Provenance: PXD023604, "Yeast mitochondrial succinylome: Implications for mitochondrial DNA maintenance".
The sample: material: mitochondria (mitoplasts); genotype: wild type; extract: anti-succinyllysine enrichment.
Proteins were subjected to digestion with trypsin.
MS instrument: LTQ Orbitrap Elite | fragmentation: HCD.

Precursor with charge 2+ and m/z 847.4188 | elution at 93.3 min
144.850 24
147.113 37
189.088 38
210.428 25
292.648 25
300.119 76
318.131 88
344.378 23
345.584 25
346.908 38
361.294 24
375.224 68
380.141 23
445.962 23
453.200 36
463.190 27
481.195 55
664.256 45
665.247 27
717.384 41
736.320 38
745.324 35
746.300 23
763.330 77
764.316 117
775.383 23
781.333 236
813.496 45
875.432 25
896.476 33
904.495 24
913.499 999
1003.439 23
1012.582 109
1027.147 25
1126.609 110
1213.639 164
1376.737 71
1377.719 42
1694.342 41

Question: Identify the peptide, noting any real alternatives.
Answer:
- TSEYSNVPVNDIK[+100.0160]K	highly likely, 90%

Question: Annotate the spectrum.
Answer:
| m/z | ion |
|---|---|
| 147.113 | y1 |
| 189.088 | b2 |
| 300.119 | b3-H2O |
| 318.131 | b3 |
| 375.224 | y2 |
| 453.200 | a4 |
| 463.190 | b4-H2O |
| 481.195 | b4 |
| 664.256 | b6-H2O |
| 665.247 | b6-NH3 |
| 717.384 | y5 |
| 763.330 | b7-H2O |
| 764.316 | b7-NH3 |
| 781.333 | b7 |
| 896.476 | y7-NH3 |
| 913.499 | y7 |
| 1012.582 | y8 |
| 1126.609 | y9 |
| 1213.639 | y10 |

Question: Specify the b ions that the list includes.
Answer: b2, b3, b4 and b7.

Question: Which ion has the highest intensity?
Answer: The m/z 913.499 peak is y7, meaning the last 7 residues (PVNDIKK), charge 1+.

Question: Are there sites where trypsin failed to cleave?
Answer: It has none.